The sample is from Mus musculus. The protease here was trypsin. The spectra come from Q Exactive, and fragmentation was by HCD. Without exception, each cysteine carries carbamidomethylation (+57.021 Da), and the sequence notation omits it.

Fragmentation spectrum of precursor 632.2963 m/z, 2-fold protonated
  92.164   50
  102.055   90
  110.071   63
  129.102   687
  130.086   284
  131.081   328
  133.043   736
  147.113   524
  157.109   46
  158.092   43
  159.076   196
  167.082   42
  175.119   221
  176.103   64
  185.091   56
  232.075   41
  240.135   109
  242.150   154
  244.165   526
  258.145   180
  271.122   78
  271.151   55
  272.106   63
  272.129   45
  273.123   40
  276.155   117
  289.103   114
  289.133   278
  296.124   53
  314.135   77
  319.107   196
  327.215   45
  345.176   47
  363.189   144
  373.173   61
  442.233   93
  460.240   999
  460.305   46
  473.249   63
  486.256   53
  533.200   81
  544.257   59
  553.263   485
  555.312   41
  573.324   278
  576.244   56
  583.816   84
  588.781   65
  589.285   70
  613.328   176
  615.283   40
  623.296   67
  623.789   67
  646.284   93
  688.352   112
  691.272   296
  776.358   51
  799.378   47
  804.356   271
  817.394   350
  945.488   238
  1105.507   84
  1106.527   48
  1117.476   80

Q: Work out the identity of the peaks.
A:
imm(E)	102.06
y(1)-H2O	129.10
y(1)-NH3	130.09
a(2)	131.08
imm(C(cam))	133.04
y(1)	147.11
b(2)	159.08
PS-H2O internal	167.08
PS internal	185.09
AC internal	232.08
y(2)-H2O	258.15
y(2)	276.16
CK internal	289.13
PSE-H2O internal	296.12
PSE internal	314.14
b(3)	319.11
y(3)-H2O	345.18
y(3)	363.19
KED internal	373.17
y(4)-H2O	442.23
y(4)	460.24
y(8)^2	473.25
KEDI internal	486.26
CKED internal	533.20
y(9)-H2O^2	544.26
y(9)^2	553.26
y(5)-H2O	555.31
y(5)	573.32
b(5)	576.24
y(10)^2	588.78
y(10)^2+i	589.29
prec-H2O^2	623.30
prec-NH3^2	623.79
y(6)	688.35
b(6)	691.27
a(7)	776.36
y(7)-H2O	799.38
b(7)	804.36
y(7)	817.39
y(8)	945.49
b(10)	1117.48

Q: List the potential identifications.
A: SACKEDIPSEK (prob. 0.99)